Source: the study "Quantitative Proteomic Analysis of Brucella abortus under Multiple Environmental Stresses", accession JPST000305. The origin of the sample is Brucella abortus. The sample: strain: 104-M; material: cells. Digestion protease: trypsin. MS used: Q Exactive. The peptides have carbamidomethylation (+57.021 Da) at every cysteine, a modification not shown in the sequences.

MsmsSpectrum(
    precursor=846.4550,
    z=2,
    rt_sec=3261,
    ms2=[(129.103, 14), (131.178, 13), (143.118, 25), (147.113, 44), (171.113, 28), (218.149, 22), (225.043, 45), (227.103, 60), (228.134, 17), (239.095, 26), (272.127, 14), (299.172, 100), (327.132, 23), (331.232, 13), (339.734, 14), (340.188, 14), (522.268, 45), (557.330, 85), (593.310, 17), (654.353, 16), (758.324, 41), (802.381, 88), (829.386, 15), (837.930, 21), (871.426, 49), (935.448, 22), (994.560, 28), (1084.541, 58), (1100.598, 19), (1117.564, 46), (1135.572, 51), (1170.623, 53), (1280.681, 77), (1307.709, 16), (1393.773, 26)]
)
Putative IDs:
- N(deam)GVLHAENVSLPEIAK	0.98
Mods: deamidation on N1
Molecular formula: C74H122N20O25
Theoretical neutral mass: 1690.8890 Da
Error: +3.8 ppm
Backbone bonds with an ion: 9 of 15
Labelled peaks: 147.11 is y1; 218.15 is y2; 331.23 is y3; 557.33 is y5; 1170.62 is y11; 1307.71 is y12; 654.35 is y12 2+; 272.13 is b3; 522.27 is b5; 593.31 is b6; 935.45 is b9; 1135.57 is b11; 129.10 is y1-H2O; 1117.56 is b11-H2O; 837.93 is p-NH3 2+; 340.19 is int LPE